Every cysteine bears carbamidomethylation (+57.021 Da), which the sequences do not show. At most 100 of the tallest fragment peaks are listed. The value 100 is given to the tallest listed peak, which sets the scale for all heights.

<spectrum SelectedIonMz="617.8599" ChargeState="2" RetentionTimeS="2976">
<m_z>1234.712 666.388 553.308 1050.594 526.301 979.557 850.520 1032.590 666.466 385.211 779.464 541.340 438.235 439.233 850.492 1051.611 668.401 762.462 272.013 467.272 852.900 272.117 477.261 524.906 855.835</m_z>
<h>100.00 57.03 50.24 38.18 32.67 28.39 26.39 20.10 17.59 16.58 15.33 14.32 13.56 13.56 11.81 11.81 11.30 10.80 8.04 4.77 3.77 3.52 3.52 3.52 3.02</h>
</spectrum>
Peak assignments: y4 553.31 | y5 666.39 | y6 779.46 | y7 850.52 | y8 979.56 | y9 1050.59 | b4 385.21 | y6-NH3 762.46 | y9-H2O 1032.59 | b5-H2O 438.24 | p 1234.71
First choice: AIAEAILSYKR (99%)
Modified residues: none; Elemental formula: C56H95N15O16; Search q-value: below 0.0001; Neutral mass: 1233.705 Da; Residues the ladder does not order: A1-I2, S8-R11

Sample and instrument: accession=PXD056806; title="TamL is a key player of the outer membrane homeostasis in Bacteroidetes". The origin of the sample is Flavobacterium johnsoniae. Sample conditions: medium: CYE medium. The peptides come from proteins digested with trypsin. Mass spectrometer: timsTOF Pro.